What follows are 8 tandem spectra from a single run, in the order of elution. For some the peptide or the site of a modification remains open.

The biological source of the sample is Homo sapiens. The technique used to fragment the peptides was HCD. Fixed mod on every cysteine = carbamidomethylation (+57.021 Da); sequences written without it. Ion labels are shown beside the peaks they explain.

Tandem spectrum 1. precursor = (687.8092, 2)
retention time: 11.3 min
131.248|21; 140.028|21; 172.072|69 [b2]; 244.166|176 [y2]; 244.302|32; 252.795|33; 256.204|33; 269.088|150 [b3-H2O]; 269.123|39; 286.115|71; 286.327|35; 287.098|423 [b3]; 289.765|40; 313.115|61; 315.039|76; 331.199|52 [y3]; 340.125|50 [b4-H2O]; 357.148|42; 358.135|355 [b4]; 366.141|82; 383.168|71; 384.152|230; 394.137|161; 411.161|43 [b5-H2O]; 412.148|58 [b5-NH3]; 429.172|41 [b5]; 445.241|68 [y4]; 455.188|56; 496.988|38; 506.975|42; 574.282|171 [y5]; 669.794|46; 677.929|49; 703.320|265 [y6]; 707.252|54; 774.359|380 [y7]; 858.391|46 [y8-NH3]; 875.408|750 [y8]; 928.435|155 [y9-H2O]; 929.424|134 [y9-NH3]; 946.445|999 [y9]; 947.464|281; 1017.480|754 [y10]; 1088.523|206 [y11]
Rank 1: NGN[Deamidated]AAATAEENSPK [favoured]; N[Deamidated]GNAAATAEENSPK [outside chance]

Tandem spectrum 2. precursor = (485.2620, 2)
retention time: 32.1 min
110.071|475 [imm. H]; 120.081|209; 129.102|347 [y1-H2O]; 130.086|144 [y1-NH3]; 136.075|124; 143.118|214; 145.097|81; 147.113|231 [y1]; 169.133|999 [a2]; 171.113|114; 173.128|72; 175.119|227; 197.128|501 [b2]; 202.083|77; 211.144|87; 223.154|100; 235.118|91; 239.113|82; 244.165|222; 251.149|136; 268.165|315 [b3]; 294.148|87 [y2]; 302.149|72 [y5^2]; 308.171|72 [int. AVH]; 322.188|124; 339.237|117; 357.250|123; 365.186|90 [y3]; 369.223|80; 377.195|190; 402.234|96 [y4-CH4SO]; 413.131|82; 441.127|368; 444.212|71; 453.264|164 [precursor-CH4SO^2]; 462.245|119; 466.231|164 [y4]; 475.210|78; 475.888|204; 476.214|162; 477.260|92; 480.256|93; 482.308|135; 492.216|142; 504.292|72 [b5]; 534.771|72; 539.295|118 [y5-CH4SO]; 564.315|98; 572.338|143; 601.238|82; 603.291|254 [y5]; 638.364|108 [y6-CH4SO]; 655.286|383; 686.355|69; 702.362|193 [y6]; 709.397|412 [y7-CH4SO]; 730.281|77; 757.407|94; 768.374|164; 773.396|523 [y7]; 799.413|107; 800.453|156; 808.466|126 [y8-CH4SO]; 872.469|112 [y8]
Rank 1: PVAVHTAM[Oxidation]K [secure]

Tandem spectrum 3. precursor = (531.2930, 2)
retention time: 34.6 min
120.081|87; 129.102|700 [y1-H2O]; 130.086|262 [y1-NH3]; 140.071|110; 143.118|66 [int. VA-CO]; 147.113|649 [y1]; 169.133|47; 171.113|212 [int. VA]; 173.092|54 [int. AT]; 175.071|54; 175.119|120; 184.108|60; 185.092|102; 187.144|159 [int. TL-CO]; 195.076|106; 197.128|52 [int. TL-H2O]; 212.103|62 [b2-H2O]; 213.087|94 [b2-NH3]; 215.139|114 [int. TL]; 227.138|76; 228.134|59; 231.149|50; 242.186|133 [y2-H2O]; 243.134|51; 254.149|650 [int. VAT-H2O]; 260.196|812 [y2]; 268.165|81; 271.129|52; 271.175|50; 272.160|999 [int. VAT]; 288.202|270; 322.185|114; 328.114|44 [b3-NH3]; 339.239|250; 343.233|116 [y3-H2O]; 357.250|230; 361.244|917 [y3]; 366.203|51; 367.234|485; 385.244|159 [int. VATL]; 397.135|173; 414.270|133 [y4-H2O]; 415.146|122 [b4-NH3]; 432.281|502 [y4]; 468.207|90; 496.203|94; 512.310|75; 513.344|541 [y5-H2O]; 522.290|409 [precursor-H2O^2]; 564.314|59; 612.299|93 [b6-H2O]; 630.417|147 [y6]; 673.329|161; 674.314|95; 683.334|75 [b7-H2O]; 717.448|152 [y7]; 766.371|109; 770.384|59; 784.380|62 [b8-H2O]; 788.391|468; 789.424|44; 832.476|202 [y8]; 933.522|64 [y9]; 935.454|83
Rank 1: QTDSVVATLK [secure]

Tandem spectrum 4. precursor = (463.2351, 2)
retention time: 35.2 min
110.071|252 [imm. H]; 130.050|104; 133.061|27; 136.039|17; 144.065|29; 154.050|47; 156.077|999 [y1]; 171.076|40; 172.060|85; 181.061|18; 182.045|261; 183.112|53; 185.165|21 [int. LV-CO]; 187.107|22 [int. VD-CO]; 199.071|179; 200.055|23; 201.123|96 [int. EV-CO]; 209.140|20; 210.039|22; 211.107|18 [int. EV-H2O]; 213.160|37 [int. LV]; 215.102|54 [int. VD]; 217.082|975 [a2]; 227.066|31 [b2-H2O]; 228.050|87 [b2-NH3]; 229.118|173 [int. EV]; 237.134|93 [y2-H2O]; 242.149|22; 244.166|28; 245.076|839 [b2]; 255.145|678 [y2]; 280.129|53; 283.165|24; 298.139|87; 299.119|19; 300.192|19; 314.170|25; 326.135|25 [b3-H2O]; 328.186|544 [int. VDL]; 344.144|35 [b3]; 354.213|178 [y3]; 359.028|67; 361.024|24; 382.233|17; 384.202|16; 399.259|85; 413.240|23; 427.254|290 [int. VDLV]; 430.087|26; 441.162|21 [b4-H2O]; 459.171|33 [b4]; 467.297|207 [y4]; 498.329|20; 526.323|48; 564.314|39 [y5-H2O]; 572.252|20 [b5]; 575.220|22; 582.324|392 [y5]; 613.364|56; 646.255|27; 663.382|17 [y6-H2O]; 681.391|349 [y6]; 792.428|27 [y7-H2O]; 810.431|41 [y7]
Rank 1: N[Deamidated]EVDLVVH [secure]

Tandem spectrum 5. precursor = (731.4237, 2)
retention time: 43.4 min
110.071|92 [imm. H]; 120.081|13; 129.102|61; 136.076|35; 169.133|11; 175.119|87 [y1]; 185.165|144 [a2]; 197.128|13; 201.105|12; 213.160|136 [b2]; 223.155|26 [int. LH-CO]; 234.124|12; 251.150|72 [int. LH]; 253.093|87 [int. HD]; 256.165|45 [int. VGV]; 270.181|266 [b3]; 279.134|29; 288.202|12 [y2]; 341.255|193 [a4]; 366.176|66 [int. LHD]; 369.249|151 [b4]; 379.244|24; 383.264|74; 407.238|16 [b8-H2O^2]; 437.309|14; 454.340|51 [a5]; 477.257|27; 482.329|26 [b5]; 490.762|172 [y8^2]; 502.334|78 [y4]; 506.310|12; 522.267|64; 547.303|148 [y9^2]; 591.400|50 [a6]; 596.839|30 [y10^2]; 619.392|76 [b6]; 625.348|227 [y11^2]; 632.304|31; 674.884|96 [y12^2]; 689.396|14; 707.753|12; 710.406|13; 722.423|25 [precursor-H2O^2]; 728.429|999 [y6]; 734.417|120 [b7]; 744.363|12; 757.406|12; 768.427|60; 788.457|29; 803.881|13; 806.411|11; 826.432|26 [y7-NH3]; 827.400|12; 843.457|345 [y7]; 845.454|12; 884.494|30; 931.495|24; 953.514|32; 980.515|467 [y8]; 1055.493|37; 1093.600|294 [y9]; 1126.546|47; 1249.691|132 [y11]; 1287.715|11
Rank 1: LVGVLHDPETLLR [secure]

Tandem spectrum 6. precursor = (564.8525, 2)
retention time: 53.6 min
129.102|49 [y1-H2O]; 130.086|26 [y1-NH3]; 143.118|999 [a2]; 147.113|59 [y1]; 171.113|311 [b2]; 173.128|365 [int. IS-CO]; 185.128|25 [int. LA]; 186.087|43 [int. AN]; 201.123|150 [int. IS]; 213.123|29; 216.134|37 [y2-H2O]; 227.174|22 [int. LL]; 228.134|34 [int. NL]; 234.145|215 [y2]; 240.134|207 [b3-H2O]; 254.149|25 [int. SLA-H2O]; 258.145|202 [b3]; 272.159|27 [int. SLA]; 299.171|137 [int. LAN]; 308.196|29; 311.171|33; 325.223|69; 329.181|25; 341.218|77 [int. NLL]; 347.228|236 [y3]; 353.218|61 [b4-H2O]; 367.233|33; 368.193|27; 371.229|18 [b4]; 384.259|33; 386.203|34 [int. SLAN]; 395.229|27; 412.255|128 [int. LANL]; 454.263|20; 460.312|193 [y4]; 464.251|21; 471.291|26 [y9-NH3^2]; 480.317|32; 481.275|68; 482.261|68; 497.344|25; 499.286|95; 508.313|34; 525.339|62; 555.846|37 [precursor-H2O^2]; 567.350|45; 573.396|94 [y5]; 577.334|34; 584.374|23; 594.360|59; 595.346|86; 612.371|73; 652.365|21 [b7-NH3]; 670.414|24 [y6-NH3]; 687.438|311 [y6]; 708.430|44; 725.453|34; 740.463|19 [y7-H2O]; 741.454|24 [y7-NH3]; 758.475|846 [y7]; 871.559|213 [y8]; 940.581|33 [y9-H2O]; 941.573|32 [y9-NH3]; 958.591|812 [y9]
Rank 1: GISLANLLLSK [secure]

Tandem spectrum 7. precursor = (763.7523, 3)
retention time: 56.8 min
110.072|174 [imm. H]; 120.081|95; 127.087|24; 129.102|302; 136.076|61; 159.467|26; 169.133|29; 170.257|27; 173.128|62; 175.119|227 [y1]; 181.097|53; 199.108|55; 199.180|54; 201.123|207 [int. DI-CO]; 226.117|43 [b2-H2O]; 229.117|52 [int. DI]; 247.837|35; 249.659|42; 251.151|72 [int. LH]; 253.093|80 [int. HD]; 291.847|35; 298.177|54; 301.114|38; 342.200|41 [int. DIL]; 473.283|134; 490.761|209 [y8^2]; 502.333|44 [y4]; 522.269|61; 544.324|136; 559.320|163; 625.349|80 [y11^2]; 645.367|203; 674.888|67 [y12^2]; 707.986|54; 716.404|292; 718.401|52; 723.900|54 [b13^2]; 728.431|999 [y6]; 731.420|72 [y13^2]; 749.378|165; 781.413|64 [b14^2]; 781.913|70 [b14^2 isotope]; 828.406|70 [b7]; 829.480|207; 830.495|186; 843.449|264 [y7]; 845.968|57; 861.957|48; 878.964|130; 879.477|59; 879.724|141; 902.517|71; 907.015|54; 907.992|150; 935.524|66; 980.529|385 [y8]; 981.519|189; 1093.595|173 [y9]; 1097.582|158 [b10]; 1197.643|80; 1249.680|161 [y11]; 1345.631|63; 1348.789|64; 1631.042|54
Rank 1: KDQDILDLVGVLHDPETLLR [secure]

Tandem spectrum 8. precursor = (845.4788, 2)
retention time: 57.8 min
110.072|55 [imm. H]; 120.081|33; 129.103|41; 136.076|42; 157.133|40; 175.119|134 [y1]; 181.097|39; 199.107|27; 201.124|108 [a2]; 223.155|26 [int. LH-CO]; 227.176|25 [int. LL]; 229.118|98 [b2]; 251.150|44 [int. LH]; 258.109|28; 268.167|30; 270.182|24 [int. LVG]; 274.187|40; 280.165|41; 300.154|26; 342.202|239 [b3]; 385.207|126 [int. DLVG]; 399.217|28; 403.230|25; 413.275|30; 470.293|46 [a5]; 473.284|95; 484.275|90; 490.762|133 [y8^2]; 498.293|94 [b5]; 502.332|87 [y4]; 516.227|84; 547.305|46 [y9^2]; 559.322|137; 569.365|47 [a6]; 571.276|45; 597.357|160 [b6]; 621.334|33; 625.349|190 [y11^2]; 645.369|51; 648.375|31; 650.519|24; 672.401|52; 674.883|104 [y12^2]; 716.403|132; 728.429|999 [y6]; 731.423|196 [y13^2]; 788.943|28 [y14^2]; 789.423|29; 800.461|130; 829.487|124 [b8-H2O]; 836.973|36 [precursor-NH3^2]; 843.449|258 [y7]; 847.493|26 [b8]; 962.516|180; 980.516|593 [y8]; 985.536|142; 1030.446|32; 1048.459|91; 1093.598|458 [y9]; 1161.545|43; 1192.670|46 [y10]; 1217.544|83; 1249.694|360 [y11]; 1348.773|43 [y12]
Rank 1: LDLVGVLHDPETLLR [secure]